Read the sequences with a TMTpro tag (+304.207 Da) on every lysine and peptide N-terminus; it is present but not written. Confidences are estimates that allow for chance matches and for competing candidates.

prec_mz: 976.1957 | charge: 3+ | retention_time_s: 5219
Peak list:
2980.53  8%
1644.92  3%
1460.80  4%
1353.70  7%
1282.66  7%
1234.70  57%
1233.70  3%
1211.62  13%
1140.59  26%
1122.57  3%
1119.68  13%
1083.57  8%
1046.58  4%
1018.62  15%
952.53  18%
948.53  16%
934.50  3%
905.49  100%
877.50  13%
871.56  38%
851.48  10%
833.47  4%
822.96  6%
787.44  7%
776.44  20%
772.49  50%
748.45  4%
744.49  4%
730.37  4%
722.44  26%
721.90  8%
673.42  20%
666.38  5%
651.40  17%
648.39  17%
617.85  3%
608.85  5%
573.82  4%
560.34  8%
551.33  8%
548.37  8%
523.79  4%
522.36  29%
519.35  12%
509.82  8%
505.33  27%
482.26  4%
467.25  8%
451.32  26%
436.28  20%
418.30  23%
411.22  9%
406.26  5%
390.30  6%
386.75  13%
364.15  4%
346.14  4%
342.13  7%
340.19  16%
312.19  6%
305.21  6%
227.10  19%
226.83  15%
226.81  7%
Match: TVPAVVFTDPEIAAAGMTEAEAK - 0.99
Modifications: only the fixed ones
Monoisotopic mass: 2925.5655 Da
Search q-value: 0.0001
Source protein: Dihydrolipoyl dehydrogenase (pdhD, Q6MPR7)
Residues: 345-367
Taxon: Bdellovibrio bacteriovorus
Measured neutral mass: 2925.565 Da
Residues the ladder does not order: P3-A4, P10-E11
Assigned peaks: 227.10 = internal-PE, 305.21 = intact tag, 340.19 = internal-PEI, 342.13 = internal-DPE, 346.14 = internal-FTD-H2O, 364.15 = internal-FTD, 406.26 = b1, 411.22 = internal-PEIA, 451.32 = y1, 482.26 = internal-PEIAA, 505.33 = b2, 522.36 = y2, 651.40 = y3, 673.42 = b4, 722.44 = y4, 772.49 = b5, 833.47 = y5-H2O, 851.48 = y5, 871.56 = b6, 952.53 = y6, 1018.62 = b7, 1083.57 = y7, 1119.68 = b8, 1122.57 = y8-H2O, 1140.59 = y8, 1211.62 = y9, 1234.70 = b9, 1282.66 = y10, 1353.70 = y11, 1460.80 = b11, 1644.92 = b13

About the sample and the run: The material is from Bdellovibrio bacteriovorus HD100. Enzyme used for proteolysis: trypsin. Note that the instrument was Orbitrap Fusion Lumos.